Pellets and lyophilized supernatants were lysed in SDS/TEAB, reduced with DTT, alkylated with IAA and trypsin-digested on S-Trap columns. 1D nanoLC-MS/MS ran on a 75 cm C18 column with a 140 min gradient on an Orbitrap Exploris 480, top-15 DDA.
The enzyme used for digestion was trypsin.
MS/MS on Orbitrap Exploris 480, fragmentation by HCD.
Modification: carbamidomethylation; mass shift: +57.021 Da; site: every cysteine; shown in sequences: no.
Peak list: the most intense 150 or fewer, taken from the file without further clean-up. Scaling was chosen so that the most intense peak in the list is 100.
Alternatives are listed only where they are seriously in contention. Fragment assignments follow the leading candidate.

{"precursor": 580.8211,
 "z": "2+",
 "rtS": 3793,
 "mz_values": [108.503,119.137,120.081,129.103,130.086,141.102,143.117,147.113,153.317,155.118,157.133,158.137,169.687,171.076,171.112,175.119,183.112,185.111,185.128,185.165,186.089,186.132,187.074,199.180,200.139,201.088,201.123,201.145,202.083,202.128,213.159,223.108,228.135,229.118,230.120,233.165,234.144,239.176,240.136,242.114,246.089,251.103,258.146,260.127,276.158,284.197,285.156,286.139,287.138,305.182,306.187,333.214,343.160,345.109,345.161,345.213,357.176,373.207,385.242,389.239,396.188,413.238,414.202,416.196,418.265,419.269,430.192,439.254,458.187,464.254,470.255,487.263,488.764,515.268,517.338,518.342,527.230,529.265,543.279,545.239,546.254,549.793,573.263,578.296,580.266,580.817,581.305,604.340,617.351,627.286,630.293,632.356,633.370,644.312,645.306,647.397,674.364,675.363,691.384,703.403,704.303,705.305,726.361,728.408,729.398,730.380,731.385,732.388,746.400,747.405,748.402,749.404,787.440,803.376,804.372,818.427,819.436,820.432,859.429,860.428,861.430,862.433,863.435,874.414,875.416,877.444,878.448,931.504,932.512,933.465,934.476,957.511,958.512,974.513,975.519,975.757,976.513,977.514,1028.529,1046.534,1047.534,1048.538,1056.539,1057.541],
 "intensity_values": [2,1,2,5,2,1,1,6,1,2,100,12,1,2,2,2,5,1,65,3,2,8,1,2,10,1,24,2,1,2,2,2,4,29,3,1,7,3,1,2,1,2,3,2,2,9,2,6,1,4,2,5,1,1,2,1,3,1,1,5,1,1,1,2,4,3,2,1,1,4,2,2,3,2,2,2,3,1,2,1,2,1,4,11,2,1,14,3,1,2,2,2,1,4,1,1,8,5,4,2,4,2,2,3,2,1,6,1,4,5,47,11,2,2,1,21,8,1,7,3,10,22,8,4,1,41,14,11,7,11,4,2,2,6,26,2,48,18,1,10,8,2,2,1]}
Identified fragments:
- 147.113: y1 +K
- 234.144: y2 +S
- 333.214: y3 +V
- 464.254: y4 +M
- 578.296: y5 +N
- 691.384: y6 +I
- 748.402: y7 +G
- 877.444: y8 +E
- 976.513: y9 +V
- 488.764: y9^2
- 185.128: b2 +AI
- 284.197: b3 +V
- 413.238: b4 +E
- 470.255: b5 +G
- 129.103: y1-H2O
- 130.086: y1-NH3
- 731.385: y7-NH3
- 859.429: y8-H2O
- 958.512: y9-H2O
- 157.133: a2
- 385.242: a4
- 580.817: precursor^2
- 143.117: internal GI-CO
- 171.112: internal GI
- 185.165: internal IV-CO
- 200.139: internal IN-CO
- 201.123: internal VE-CO
- 213.159: internal IV
- 228.135: internal IN
- 229.118: internal VE
- 246.089: internal NM
- 285.156: internal GIN
- 345.161: internal NMV
- 416.196: internal GINM
- 158.137: a2 M+1
- 186.132: b2 M+1
- 201.145: internal IN-CO M+1
- 202.128: internal VE-CO M+1
- 230.120: internal VE M+1
- 732.388: y7-NH3 M+1
- 749.404: y7 M+1
- 860.428: y8-H2O M+1
- 878.448: y8 M+1
- 977.514: y9 M+1
First choice: AIVEGINMVSK (99%)
PTMs: none; Formula: C50H89N13O16S; Calculated monoisotopic mass: 1159.6271 Da; Precursor mass error: +0.5 ppm; Cleavages seen: 9 of 10; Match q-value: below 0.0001; Precursor neutral mass: 1159.628 Da; Order not fixed by the main ion series: A1-I2
Another precursor seems to contribute: DGIAVMPDADR (2+), giving y1 175.119, b3 286.139, b4 357.176, y5 573.263, y6 704.303, y7 803.376, y8 874.414